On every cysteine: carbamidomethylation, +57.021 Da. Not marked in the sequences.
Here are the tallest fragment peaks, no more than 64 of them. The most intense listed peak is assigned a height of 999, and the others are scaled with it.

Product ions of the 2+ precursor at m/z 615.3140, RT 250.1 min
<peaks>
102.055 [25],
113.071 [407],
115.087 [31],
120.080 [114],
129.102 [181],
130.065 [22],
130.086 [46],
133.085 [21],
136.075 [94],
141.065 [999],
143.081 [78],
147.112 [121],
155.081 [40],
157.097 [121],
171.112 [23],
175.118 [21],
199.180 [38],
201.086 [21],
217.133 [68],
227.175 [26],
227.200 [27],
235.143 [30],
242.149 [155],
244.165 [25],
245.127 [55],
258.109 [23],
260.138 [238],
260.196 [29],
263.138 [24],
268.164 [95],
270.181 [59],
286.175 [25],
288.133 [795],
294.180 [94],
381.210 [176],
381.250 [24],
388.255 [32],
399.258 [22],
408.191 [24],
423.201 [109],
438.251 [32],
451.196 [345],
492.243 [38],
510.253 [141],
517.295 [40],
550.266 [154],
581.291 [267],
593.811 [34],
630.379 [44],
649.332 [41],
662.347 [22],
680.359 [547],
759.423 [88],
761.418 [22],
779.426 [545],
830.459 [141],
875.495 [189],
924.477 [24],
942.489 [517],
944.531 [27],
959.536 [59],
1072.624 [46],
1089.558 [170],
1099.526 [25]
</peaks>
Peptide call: (carb)-PFYVVAESFK
Conf.: 0.99
Formula: C60H84N12O16
Cleavages seen: 9 of 9
Protein match: Translation initiation factor eIF2B subunit alpha (EIF2B1, Q14232)
Residues: 225-234
Organism: Homo sapiens
Neutral mass: 1228.613 Da
Fragment matches: {"immonium E": 102.055, "a1": 113.071, "immonium F": 120.080, "y1-H2O": 129.102, "y1-NH3": 130.086, "immonium Y": 136.075, "b1": 141.065, "y1": 147.112, "int VA": 171.112, "int AE": 201.086, "int YV-CO": 235.143, "a2": 260.138, "int YV": 263.138, "int VVA": 270.181, "b2": 288.133, "y2": 294.180, "y3": 381.210, "a3": 423.201, "b3": 451.196, "y4-H2O": 492.243, "y4": 510.253, "b4": 550.266, "y5": 581.291, "b5": 649.332, "y6-H2O": 662.347, "y6": 680.359, "y7-H2O": 761.418, "y7": 779.426, "y8-H2O": 924.477, "y8": 942.489, "y9": 1089.558}

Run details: Sample origin: Homo sapiens. The sample: material: cell line; strain: 59M. Enzyme used for proteolysis: trypsin. Note that fragmentation was by HCD.